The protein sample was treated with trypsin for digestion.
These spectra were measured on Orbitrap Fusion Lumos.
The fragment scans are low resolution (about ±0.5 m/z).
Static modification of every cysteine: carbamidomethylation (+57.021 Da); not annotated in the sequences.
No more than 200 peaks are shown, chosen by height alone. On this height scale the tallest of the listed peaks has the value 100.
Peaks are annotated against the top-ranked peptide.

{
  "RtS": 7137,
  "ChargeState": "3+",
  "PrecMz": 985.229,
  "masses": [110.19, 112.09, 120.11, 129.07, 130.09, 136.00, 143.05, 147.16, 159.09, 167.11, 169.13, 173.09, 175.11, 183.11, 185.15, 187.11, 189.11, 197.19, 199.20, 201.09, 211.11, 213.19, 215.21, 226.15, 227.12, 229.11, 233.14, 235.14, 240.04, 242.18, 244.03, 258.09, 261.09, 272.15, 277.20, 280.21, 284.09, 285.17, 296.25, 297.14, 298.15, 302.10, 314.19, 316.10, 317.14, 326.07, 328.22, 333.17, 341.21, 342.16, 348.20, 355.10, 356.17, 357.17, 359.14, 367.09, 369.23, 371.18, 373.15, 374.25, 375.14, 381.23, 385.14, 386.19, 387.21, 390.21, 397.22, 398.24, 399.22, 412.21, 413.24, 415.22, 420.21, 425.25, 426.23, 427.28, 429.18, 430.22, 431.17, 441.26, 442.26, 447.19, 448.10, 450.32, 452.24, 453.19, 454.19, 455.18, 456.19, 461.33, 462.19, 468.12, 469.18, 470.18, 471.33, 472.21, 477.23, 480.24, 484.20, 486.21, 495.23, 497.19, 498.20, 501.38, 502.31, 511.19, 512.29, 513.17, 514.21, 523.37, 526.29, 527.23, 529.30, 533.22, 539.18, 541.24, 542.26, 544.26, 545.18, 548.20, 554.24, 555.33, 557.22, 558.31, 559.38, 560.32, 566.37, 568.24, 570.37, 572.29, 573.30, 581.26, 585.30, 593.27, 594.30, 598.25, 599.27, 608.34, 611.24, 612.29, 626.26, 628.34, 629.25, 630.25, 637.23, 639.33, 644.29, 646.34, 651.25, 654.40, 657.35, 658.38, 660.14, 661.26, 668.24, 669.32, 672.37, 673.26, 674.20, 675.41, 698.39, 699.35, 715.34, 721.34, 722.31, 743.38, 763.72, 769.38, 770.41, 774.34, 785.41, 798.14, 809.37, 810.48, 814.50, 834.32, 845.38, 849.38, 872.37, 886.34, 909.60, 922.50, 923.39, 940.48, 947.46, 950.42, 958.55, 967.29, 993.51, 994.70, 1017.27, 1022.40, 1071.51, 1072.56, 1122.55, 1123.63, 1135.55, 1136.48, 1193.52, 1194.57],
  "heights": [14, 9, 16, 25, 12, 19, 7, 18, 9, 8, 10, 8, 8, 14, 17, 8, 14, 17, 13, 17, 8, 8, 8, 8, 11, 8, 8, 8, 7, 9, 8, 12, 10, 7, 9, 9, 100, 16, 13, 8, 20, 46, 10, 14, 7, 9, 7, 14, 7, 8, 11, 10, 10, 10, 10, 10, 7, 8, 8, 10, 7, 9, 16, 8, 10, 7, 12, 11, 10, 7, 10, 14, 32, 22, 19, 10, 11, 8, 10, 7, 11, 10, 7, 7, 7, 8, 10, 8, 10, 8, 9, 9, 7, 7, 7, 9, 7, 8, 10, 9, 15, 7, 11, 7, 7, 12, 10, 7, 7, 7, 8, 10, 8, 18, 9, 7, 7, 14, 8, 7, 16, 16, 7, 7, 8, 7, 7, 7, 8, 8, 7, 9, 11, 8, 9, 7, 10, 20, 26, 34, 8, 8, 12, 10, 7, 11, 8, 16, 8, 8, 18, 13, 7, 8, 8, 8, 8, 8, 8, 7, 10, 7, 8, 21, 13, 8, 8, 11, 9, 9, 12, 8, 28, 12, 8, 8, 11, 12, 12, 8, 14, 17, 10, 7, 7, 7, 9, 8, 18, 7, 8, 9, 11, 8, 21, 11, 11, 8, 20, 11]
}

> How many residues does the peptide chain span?
27 residues long.

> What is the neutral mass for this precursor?
Evaluating 3 × (m/z − 1.00728) gives 2952.665 Da.

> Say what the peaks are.
147.16 (y1 +K); 333.17 (y3 +GE); 420.21 (y4 +S); 533.22 (y5 +L); 646.34 (y6 +L); 809.37 (y7 +Y); 922.50 (y8 +I); 993.51 (y9 +A); 1122.55 (y10 +E); 1193.52 (y11 +A); 189.11 (b2 +ST); 302.10 (b3 +I); 415.22 (b4 +L); 1135.55 (b10); 129.07 (y1-H2O); 316.10 (y3-NH3); 628.34 (y6-H2O); 629.25 (y6-NH3); 284.09 (b3-H2O); 397.22 (b4-H2O); 136.00 (immonium Y); 810.48 (y7 isotope); 923.39 (y8 isotope); 994.70 (y9 isotope); 1123.63 (y10 isotope); 1136.48 (b10 isotope); 1194.57 (y11 isotope)

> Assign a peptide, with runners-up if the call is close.
STILPLHM[+15.9949]LLKPSLSLAEAIYLLSGEK
Probability: 0.99

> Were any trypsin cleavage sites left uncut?
No missed sites.

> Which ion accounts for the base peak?
That's b3-H2O at m/z 284.09, in other words the first 3 residues (STI), charge 1+ after loss of water.

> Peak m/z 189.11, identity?
What appears at m/z 189.11 is b2, namely the first 2 residues (ST), charge 1+.